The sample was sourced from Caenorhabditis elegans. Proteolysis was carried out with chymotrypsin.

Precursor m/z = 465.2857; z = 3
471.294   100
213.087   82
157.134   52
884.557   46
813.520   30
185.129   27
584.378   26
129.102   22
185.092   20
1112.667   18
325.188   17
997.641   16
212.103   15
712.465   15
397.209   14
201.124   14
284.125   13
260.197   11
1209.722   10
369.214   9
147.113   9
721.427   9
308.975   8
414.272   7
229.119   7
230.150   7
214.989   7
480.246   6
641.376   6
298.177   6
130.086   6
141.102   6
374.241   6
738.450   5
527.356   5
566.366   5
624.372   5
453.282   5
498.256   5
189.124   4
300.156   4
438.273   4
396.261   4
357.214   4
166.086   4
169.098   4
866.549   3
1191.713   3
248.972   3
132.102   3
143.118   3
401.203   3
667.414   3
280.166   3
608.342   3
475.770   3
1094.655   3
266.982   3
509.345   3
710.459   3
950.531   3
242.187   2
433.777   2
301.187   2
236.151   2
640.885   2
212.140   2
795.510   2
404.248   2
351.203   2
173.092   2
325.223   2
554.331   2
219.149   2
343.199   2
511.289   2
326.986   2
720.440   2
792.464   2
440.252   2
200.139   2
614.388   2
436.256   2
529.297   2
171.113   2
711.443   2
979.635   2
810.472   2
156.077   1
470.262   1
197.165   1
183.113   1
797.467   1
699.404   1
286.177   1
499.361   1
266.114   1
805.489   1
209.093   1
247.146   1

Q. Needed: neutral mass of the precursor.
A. 1392.835 Da, obtained as 3 × (m/z − 1.00728).

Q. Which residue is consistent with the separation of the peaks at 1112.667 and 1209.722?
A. The residue matching the gap of 97.055 is proline (P), residue mass 97.053.

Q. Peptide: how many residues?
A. Length: 13 residues.

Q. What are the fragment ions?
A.
y1	147.113
y2	260.197
y3	374.241
y4	471.294
y4++	236.151
y5	584.378
y6	712.465
y7	813.520
y8	884.557
y9	997.641
y10	1112.667
y11	1209.722
y12++	640.885
b2	185.129
b4	397.209
b8	810.472
b12++	624.372
y1-H2O	129.102
y1-NH3	130.086
y2-H2O	242.187
y3-NH3	357.214
y4-H2O	453.282
y7-H2O	795.510
y8-H2O	866.549
y8-H2O++	433.777
y9-H2O	979.635
y10-H2O	1094.655
y11-H2O	1191.713
b8-H2O	792.464
a2	157.134
a4	369.214
internal AP-CO	141.102
internal AP	169.098
internal AT	173.092
internal PD-CO	185.092
internal DI-CO	201.124
internal PN	212.103
internal TK-H2O	212.140
internal PD	213.087
internal DI	229.119
internal TK	230.150
internal APD	284.125
internal IAT	286.177
internal DIA	300.156
internal ATK	301.187
internal LPN	325.188
internal DIAT	401.203
internal IATK	414.272
internal LPNL	438.273
internal PDIAT	498.256

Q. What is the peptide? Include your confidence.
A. IAPDIATKLPNLK (99%)

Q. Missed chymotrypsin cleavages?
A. Number missed: 1, directly after L12.